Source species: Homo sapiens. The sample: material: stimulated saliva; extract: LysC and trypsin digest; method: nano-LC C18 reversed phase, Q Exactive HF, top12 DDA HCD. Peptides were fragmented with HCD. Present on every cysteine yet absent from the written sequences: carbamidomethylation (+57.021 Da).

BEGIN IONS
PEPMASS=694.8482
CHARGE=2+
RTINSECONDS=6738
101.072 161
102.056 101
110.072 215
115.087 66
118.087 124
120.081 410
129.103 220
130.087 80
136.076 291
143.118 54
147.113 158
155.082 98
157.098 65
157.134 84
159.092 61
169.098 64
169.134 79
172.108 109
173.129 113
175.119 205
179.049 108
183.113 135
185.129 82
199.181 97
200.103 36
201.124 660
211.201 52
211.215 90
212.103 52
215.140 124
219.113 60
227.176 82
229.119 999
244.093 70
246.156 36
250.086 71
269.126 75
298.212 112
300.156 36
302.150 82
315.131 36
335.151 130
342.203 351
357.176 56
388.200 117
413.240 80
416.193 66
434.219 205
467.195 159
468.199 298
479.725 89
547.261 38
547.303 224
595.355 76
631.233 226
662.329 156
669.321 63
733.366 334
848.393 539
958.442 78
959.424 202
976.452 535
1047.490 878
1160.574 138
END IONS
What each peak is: 101.072 Q immonium; 157.134 int. LA-CO; 172.108 int. AQ-CO; 175.119 y1; 185.129 int. LA; 199.181 int. LL-CO; 200.103 int. AQ; 201.124 a2; 227.176 int. LL; 229.119 b2; 244.093 int. QD; 298.212 int. LLA; 300.156 int. ADI; 315.131 int. AQD; 335.151 y2; 342.203 b3; 413.240 b4; 434.219 y3; 479.725 y8-H2O(2+); 547.303 y4; 662.329 y5; 733.366 y6; 848.393 y7; 958.442 y8-H2O; 959.424 y8-NH3; 976.452 y8; 1047.490 y9; 1160.574 y10
Proposed sequence: DLLAQDADIVCR [secure, 99%]
Elemental formula: C57H97N17O21S; Bond coverage: 10 of 11; Taxon: Homo sapiens; Stretches of unproven order: D1-L2